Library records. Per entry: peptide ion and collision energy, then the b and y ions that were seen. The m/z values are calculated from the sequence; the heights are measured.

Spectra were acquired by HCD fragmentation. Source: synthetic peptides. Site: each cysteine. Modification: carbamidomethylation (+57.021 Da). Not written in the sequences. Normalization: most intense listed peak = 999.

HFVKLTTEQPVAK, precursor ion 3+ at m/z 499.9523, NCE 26
147.113(599) y1
218.150(799) y2
285.135(599) b2
313.195(400) b5^2+
363.719(400) b6^2+
414.271(599) y4
512.298(200) b4
542.330(200) y5
542.793(599) b9^2+
557.827(200) y10^2+
591.319(200) b10^2+
607.361(599) y11^2+
640.854(599) b11^2+
671.372(599) y6
676.372(400) b12^2+
680.895(999) y12^2+
772.420(999) y7
873.468(599) y8
986.552(200) y9

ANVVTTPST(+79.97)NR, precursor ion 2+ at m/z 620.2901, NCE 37
175.119(60) y1
186.087(999) b2
285.156(490) b3
289.162(160) y2
327.634(30) y5^2+
384.224(30) b4
654.261(140) y5
755.308(60) y6
856.356(130) y7
955.424(80) y8

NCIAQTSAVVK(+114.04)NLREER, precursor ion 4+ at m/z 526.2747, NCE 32
175.119(130) y1
275.081(280) b2
304.162(140) y2
386.551(50) y8^3+
388.165(220) b3
408.720(80) y6^2+
419.574(70) y9^3+
459.202(160) b4
472.264(30) y11^3+
529.789(280) y7^2+
548.632(20) y13^3+
579.323(679) y8^2+
587.261(70) b5
628.857(759) y9^2+
664.376(999) y10^2+
688.308(30) b6
707.892(729) y11^2+
758.416(639) y12^2+
822.445(170) y13^2+
857.963(180) y14^2+

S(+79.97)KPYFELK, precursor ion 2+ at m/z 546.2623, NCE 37
147.113(250) y1
260.197(310) y2
389.239(90) y3
398.716(170) y6^2+
536.308(250) y4
699.371(270) y5
796.424(999) y6

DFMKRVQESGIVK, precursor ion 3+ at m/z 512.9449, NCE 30
147.113(526) y1
246.181(158) y2
263.103(263) b2
508.298(158) y9^2+
572.346(473) y10^2+
589.785(263) b10^2+
637.866(999) y11^2+
646.327(315) b11^2+
695.861(105) b12^2+

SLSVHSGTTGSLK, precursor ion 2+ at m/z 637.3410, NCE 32
147.113(300) y1
201.123(410) b2
260.197(130) y2
288.155(440) b3
306.161(40) b6^2+
347.229(60) y3
387.224(30) b4
404.250(80) y4
444.233(969) y9^2+
493.767(170) y10^2+
505.298(80) y5
507.746(10) b11^2+
524.283(200) b5
537.283(549) y11^2+
593.825(80) y12^2+
606.346(50) y6
611.315(130) b6
663.367(390) y7
668.336(20) b7
750.399(999) y8
769.384(50) b8
870.432(70) b9
887.458(919) y9
927.453(60) b10
986.527(130) y10
1014.485(140) b11
1073.559(290) y11
1127.569(50) b12

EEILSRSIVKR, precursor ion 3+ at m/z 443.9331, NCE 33
175.119(200) y1
259.092(60) b2
303.214(40) y2
379.753(40) y6^2+
402.282(90) y3
423.269(589) y7^2+
479.811(999) y8^2+
515.366(20) y4
536.353(569) y9^2+
600.875(110) y10^2+
602.398(60) y5

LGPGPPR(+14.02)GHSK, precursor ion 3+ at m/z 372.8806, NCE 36
147.113(300) y1
171.113(320) b2
234.145(539) y2
348.201(140) y6^2+
371.204(70) y3
396.727(669) y7^2+
425.238(709) y8^2+
428.225(140) y4
473.764(230) y9^2+
502.275(170) y10^2+
519.293(20) b6
598.342(50) y5
695.395(669) y6
792.448(430) y7
849.469(999) y8

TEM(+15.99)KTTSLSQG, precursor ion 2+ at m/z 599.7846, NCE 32
204.098(999) y2
231.098(919) b2
291.130(714) y3
378.133(270) b3
398.181(95) b7^2+
404.214(63) y4
454.723(111) b8^2+
491.246(48) y5
498.239(206) b9^2+
506.228(190) b4
562.269(32) b10^2+
592.294(63) y6
607.276(285) b5
708.323(206) b6
795.355(682) b7
821.436(190) y8
908.439(428) b8
968.472(428) y9
995.471(222) b9

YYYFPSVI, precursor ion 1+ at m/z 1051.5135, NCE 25
231.170(80) y2
318.202(30) y3
327.134(350) b2
415.255(999) y4
490.197(529) b3
562.324(280) y5
637.266(100) b4
725.387(40) y6
734.318(30) b5
821.350(20) b6
920.419(80) b7

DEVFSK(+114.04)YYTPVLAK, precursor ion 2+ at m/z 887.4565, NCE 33
147.113(140) y1
218.150(220) y2
245.077(999) b2
331.234(240) y3
344.145(460) b3
430.302(20) y4
491.214(80) b4
527.355(659) y5
598.837(60) y9^2+
628.403(300) y6
642.353(70) y10^2+
715.888(40) y11^2+
791.466(370) y7
954.529(589) y8
983.447(20) b7
1196.667(160) y9
1247.558(40) b9
1283.699(280) y10
1430.768(150) y11
1529.836(30) y12